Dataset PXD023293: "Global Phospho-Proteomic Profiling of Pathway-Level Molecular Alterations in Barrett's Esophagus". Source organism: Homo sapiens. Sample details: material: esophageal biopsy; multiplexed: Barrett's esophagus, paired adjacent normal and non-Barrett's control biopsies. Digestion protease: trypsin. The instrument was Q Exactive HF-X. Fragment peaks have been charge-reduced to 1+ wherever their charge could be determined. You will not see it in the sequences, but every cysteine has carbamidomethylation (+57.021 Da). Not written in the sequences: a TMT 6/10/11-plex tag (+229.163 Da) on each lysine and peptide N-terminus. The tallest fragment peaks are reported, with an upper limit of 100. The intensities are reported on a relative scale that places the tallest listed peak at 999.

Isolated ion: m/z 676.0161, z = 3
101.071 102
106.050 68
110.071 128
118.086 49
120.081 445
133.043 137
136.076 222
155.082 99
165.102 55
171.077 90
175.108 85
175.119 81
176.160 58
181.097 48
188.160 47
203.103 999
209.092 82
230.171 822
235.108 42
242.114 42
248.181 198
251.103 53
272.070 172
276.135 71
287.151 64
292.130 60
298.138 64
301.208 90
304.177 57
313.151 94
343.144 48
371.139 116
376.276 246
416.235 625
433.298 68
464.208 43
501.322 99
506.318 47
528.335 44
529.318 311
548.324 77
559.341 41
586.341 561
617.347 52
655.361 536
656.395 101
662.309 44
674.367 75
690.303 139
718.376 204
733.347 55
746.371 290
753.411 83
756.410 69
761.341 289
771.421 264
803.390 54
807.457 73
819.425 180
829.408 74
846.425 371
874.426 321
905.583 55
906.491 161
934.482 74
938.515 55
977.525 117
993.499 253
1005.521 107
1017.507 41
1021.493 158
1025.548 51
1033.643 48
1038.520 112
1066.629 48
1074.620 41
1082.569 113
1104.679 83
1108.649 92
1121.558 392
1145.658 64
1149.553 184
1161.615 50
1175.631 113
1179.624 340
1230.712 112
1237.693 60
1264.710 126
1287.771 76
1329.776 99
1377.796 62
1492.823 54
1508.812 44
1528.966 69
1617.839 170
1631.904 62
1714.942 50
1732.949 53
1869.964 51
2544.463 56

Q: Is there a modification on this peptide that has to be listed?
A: No modification to report.

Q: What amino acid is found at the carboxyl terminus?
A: V = valine.

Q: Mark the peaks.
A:
m/z 118.086: y1
m/z 133.043: Imm-C(cam)
m/z 136.076: Imm-Y
m/z 175.108: y2
m/z 230.171: cleaved tag
m/z 242.114: internal PGS
m/z 292.130: internal YAG
m/z 301.208: b1
m/z 416.235: b2
m/z 501.322: a3
m/z 529.318: b3
m/z 559.341: internal GSGK
m/z 586.341: b4
m/z 617.347: internal SGKD
m/z 656.395: internal PGSGK
m/z 718.376: a5
m/z 746.371: b5
m/z 771.421: internal PGSGKD
m/z 829.408: b6-H2O
m/z 938.515: y7
m/z 1025.548: y8
m/z 1082.569: y9
m/z 1161.615: y10-H2O
m/z 1179.624: y10
m/z 1617.839: b12

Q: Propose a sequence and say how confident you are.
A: ADIGCTPGSGKDYAGV
Assignment confidence: very strong

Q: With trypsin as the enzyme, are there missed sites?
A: n = 1; after K11.

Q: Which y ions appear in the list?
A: y1, y2, y7, y8, y9 and y10.

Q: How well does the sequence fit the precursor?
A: The m/z should be 676.0154 in theory, so the error is +1.1 ppm.